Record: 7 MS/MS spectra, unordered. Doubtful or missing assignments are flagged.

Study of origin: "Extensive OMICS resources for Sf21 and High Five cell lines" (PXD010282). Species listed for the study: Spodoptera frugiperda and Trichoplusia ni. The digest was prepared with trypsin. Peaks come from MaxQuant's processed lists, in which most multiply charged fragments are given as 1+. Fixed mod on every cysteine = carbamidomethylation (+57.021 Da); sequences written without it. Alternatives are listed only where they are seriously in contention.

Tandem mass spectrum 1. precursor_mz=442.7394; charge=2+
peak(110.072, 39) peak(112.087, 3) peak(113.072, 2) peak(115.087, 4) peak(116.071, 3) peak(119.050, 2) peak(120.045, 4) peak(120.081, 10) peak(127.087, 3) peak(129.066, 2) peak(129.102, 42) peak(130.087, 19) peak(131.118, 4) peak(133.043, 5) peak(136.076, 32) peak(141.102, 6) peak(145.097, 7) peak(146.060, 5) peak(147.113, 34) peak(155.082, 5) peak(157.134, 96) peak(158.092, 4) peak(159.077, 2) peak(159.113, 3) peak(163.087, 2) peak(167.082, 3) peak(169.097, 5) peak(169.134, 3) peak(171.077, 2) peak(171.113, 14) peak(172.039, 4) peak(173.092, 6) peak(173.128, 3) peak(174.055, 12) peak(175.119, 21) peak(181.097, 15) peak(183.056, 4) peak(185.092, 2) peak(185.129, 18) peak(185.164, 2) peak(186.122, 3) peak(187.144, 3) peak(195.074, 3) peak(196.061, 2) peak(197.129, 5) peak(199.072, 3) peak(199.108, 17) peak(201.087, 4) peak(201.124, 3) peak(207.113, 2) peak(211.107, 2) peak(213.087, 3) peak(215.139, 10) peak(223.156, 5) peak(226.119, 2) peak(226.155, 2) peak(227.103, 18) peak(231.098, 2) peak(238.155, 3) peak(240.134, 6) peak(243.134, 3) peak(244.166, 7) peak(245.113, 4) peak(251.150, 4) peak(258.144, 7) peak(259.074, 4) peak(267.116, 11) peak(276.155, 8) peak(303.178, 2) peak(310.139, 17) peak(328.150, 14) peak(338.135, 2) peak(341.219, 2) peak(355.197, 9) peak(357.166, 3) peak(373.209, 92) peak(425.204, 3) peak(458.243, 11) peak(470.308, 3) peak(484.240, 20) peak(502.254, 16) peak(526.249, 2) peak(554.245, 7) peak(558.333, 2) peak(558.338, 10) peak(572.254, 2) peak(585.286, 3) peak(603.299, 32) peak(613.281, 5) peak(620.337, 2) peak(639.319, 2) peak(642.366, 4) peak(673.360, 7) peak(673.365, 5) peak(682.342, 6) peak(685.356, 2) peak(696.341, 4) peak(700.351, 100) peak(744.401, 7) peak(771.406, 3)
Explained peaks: y1-18 129.102 | y1-17 130.087 | y1 147.113 | a2 157.134 | internal PT-28 171.113 | internal PT-18 181.097 | b2 185.129 | internal PT 199.108 | internal TE-18 213.087 | internal EP 227.103 | internal TE 231.098 | y2-18 258.144 | y2 276.155 | internal PTE-18 310.139 | internal PTE 328.150 | y3-18 355.197 | y3 373.209 | internal PTEP 425.204 | y4-18 484.240 | y4 502.254 | internal PTEPE 554.245 | y5-18 585.286 | y5 603.299 | y6-18 682.342 | y6 700.351
What it could be: {"ALPTEPEK": "secure, 98%"}
Backbone bonds with an ion: 6 of 7
Observed mass: 883.464 Da

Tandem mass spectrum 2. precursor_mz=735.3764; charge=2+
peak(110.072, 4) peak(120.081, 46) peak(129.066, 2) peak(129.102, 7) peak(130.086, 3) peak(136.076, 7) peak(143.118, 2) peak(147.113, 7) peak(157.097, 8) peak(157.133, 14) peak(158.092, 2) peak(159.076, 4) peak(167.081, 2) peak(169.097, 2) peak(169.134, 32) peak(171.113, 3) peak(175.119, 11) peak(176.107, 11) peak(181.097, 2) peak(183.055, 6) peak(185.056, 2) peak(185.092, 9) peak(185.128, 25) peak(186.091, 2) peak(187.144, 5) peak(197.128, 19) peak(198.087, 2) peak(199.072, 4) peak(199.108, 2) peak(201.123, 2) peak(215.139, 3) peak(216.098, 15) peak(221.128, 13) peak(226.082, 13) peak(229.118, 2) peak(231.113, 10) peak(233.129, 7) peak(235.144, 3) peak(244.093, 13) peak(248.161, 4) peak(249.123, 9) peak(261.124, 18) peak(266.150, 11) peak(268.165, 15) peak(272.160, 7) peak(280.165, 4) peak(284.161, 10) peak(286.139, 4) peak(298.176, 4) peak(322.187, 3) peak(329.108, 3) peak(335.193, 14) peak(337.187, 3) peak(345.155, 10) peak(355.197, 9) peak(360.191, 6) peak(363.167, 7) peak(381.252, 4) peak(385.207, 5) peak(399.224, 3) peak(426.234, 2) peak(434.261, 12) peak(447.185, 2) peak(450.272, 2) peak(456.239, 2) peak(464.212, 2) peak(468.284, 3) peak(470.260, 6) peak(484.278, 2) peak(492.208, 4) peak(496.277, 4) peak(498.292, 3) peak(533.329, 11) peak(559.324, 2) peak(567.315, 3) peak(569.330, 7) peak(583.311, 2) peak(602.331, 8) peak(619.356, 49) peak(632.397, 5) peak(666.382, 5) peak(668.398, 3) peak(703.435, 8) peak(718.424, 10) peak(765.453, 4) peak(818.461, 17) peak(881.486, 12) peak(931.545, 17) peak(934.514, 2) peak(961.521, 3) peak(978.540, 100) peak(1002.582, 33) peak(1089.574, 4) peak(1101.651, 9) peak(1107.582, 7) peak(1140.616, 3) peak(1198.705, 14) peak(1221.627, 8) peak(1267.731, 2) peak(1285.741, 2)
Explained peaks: -
What it could be: unknown
Observed mass: 1468.738 Da

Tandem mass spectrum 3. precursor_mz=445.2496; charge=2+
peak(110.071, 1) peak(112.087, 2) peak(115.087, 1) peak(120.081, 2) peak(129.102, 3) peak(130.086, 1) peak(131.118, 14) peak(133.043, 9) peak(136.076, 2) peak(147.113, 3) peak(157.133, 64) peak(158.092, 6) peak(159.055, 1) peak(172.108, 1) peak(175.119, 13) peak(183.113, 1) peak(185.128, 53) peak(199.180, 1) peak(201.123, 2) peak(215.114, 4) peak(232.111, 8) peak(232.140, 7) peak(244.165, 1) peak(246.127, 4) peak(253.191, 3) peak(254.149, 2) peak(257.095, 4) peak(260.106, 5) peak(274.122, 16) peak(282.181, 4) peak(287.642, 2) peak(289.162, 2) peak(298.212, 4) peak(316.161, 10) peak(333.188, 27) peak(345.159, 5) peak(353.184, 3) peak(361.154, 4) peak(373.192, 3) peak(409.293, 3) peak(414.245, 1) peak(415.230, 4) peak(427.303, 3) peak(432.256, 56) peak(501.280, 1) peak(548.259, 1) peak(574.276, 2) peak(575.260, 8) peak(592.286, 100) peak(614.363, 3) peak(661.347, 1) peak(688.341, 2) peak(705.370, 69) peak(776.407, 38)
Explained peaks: R-17 immonium 112.087 | C(cam) immonium 133.043 | a2 157.133 | y1-17 158.092 | y1 175.119 | internal VT-18 183.113 | b2 185.128 | internal VT 201.123 | y2-17 215.114 | internal CV-28 232.111 | y2 232.140 | internal LC-28 246.127 | internal CV 260.106 | internal LC 274.122 | y5-18(2+) 287.642 | b3 298.212 | y3-17 316.161 | y3 333.188 | internal ALC 345.159 | internal CVT 361.154 | internal LCV 373.192 | y4-18 414.245 | y4-17 415.230 | y4 432.256 | y5-18 574.276 | y5-17 575.260 | y5 592.286 | y6-17 688.341 | y6 705.370 | y7 776.407
What it could be: {"LALCVTGR": "secure, 99%"}
Backbone bonds with an ion: 7 of 7
Observed mass: 888.485 Da

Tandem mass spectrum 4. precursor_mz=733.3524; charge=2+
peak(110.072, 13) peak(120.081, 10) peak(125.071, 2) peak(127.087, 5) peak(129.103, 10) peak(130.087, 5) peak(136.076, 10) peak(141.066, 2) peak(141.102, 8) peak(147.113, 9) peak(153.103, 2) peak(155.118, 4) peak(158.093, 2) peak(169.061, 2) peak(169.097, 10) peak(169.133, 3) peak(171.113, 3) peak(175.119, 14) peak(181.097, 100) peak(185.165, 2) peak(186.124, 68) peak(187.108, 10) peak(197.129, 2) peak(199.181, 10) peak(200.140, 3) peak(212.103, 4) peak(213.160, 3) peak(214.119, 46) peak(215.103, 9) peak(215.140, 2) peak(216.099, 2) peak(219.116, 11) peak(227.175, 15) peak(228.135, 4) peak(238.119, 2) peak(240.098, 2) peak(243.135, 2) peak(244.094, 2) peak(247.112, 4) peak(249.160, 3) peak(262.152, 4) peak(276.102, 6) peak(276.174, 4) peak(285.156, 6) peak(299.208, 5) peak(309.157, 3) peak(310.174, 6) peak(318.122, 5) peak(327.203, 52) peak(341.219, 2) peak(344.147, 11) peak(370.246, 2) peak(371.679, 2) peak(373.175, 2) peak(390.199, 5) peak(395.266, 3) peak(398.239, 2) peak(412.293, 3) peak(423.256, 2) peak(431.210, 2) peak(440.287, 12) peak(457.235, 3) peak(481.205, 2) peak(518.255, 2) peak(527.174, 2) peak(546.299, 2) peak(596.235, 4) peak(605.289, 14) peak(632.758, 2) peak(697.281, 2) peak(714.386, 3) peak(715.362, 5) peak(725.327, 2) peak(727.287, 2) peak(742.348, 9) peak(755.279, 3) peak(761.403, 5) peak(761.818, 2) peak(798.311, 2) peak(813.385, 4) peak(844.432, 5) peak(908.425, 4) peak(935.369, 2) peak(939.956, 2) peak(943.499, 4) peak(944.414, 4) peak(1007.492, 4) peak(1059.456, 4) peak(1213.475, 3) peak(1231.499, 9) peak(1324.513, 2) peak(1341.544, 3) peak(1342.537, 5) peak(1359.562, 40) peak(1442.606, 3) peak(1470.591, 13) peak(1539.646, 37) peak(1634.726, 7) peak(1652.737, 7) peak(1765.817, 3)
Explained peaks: -
What it could be: no reliable match
Observed mass: 1464.690 Da

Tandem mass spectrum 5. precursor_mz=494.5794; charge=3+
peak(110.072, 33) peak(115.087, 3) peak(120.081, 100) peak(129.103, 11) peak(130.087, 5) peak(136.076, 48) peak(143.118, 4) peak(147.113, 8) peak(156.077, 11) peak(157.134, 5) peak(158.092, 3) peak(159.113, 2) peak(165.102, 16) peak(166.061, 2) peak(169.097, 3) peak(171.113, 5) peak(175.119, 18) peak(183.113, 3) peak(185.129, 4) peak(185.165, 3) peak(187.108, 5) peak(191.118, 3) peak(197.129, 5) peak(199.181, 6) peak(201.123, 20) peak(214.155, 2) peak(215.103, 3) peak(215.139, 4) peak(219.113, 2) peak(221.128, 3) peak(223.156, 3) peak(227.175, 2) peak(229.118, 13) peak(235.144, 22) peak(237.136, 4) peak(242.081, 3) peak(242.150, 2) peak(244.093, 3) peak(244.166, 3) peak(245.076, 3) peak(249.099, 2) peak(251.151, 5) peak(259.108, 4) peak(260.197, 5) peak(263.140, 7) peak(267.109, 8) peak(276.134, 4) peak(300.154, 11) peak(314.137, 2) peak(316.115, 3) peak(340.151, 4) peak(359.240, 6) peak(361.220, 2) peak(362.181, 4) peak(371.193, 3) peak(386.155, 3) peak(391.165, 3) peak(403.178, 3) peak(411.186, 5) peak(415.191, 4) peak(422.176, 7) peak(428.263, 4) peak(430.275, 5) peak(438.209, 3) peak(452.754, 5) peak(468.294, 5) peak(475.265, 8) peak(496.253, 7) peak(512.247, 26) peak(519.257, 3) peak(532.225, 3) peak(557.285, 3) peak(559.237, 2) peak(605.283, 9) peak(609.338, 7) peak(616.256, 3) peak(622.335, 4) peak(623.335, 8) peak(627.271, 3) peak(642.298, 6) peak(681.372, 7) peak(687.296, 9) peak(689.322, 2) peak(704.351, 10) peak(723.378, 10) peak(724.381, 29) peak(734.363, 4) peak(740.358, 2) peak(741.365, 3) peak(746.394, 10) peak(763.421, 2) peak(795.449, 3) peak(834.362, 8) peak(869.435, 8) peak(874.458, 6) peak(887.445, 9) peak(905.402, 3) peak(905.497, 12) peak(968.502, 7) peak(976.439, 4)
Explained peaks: -
What it could be: unassigned
Observed mass: 1480.716 Da

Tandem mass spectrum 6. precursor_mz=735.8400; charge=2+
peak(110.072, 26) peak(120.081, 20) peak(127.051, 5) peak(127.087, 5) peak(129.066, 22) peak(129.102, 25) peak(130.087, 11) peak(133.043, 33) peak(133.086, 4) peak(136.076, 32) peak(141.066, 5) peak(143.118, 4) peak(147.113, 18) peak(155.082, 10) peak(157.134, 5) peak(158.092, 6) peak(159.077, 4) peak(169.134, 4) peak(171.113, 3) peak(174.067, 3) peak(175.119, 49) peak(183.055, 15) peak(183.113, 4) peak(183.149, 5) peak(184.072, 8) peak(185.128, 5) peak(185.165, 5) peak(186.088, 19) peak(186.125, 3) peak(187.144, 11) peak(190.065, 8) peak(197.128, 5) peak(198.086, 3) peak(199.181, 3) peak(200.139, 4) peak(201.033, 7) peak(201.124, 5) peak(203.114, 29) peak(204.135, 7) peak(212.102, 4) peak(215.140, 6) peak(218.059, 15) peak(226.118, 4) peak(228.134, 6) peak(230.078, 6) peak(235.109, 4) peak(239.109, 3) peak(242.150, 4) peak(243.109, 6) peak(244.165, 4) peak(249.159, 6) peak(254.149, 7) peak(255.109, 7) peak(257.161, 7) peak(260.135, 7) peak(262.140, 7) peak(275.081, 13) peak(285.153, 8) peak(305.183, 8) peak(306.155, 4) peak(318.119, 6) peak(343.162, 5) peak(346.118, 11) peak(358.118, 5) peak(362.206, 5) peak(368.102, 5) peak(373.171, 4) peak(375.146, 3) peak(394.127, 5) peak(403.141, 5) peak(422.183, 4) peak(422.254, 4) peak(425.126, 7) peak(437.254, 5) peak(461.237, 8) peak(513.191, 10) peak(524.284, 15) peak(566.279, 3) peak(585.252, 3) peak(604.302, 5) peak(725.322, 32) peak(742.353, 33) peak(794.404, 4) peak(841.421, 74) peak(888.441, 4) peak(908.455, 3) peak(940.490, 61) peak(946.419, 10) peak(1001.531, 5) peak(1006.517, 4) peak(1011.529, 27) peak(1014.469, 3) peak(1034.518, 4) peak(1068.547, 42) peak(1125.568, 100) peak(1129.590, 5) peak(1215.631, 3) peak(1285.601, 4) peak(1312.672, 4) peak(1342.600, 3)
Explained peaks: -
What it could be: unassigned
Observed mass: 1469.665 Da

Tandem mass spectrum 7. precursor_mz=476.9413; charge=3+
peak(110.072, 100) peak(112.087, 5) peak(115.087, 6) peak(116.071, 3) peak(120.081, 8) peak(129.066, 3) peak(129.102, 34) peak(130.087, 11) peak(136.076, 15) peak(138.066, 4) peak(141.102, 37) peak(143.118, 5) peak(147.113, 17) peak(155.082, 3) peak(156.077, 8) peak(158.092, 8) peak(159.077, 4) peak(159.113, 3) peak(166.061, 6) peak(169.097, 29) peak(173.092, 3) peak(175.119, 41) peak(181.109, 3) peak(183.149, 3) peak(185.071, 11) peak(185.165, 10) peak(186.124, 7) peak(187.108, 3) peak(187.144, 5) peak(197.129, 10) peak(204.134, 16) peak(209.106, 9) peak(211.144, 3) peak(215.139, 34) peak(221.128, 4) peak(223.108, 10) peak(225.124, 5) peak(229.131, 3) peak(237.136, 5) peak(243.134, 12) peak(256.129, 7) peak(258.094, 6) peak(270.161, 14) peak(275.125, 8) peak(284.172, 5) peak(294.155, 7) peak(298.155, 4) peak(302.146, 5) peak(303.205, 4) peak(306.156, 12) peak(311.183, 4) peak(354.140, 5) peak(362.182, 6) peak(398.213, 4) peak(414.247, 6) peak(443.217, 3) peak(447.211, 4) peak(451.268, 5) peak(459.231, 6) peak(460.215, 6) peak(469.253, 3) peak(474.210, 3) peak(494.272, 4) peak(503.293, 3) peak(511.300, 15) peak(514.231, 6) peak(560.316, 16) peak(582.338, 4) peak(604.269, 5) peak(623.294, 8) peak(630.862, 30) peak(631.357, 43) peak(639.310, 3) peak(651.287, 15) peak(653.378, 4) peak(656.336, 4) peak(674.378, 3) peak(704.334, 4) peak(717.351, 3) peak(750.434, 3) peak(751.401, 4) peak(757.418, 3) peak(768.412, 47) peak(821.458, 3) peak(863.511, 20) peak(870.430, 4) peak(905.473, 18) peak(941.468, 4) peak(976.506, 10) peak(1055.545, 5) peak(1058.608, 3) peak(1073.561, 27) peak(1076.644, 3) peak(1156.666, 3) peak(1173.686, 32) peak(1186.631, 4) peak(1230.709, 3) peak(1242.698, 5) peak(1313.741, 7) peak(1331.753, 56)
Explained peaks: -
What it could be: no confident match
Observed mass: 1427.802 Da